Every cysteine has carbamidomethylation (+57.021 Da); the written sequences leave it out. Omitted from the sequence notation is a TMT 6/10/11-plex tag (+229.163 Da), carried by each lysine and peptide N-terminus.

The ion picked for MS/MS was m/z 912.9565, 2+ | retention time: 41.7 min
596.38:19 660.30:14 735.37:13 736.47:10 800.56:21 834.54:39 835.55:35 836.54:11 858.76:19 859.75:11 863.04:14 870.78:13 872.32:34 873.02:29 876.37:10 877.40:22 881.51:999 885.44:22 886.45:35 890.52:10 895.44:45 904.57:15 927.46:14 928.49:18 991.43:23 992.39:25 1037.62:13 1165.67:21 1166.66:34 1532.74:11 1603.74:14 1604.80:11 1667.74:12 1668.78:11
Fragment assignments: b4 = 660.30, y6 = 834.54, b6 = 876.37, b7 = 991.43, y9 = 1165.67
Assignment: PM[+15.9949]ADESDVSGSQK
Est. probability: 55%
Other possibilities: P[+15.9949]MADESDVSGSQK (prob. 20%)

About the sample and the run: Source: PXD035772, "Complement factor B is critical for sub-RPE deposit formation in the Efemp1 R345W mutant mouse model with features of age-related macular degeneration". Taxonomy: Mus musculus. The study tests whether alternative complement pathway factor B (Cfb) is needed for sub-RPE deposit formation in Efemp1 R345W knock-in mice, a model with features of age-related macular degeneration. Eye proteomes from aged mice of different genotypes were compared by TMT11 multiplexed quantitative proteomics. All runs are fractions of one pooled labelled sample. Cleavage enzyme: trypsin. Spectra from Orbitrap Fusion Lumos, fragmentation method CID. Fragment masses are of low resolution, good to about 0.5 m/z.